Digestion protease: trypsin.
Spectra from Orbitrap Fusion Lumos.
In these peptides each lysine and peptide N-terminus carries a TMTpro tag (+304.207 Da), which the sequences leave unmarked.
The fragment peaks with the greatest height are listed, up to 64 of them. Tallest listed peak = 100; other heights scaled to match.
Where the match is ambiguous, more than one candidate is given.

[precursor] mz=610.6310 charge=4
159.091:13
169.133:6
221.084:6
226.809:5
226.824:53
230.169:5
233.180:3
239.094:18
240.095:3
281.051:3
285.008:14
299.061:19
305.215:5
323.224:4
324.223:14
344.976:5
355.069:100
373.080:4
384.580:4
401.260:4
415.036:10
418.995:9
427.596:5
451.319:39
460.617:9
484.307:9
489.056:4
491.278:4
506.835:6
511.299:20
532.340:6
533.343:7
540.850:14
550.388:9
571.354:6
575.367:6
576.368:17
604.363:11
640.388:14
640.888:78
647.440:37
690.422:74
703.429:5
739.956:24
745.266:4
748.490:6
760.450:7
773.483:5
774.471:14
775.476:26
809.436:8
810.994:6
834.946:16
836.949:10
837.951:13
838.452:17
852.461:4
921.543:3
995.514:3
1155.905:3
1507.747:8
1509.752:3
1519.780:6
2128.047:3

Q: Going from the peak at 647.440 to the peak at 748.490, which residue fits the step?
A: Peak-to-peak difference 101.050; matches threonine (T), residue mass 101.048.

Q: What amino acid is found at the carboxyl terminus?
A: Lysine [K].

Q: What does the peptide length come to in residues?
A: 15 residues long.

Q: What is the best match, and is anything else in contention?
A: TKELAEVVAAATPVK
Confidence in the match: 0.99

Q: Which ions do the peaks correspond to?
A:
ion	m/z
y1	451.319
y2	550.388
y3	647.440
y3++	324.223
y4	748.490
b3++	484.307
b4++	540.850
b5++	576.368
b6++	640.888
b7++	690.422
b8++	739.956
b9++	775.476
b10++	810.994
y5-H2O++	401.260
b4-NH3++	532.340
intact tag	305.215